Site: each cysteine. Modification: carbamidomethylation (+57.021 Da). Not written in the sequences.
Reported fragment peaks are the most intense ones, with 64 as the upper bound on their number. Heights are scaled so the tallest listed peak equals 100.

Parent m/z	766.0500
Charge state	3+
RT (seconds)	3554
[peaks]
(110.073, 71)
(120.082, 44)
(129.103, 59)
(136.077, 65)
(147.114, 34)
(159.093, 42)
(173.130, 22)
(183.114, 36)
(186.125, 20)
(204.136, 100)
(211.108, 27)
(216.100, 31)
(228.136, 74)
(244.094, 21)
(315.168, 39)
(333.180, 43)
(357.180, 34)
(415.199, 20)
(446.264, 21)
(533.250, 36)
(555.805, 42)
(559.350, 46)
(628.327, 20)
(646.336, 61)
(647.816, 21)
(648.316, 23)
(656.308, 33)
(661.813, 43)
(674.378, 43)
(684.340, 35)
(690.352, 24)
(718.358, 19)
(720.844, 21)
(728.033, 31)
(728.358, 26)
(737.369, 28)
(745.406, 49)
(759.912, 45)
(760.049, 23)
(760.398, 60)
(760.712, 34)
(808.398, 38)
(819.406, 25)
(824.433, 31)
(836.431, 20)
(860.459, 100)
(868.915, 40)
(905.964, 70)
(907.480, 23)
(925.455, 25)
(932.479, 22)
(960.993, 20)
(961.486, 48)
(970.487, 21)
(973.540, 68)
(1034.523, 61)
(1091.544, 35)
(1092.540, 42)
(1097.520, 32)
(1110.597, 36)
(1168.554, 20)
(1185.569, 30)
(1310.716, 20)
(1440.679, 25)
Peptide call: LNEQYEHASIHLWDLLEGK via the M+1 peak
Reliability: 90%
Elemental formula: C104H155N27O32
Calculated mass: 2294.1331 Da
Intensity explained: 65%
Cleavages seen: 16 of 18
Taxon: Homo sapiens
Precursor neutral mass: 2295.128 Da (M+1 peak)
Order taken from the database: H7-A8, S9-I10
Peak assignments:
110.073: immonium H
129.103: y1-H2O
136.077: immonium Y
147.114: y1
159.093: immonium W
186.125: y2-H2O
204.136: y2
211.108: b2-NH3
216.100: internal NE-CO
228.136: b2
244.094: internal NE
315.168: y3-H2O
333.180: y3
357.180: b3
415.199: internal LWD
446.264: y4
555.805: y9^2+
559.350: y5
661.813: b11^2+
674.378: y6
718.358: b12^2+
728.033: y18^3+
759.912: y13^2+
760.049: precursor-NH3^3+
824.433: y14^2+
860.459: y7
868.915: b14^2+
905.964: y15^2+
925.455: b15^2+
960.993: y16-H2O^2+
961.486: y16-NH3^2+
973.540: y8
1034.523: y17^2+
1091.544: y18^2+
1110.597: y9
1185.569: b10
1310.716: y11

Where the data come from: Source species: Homo sapiens. The proteins had been digested by trypsin. The method of fragmentation was HCD.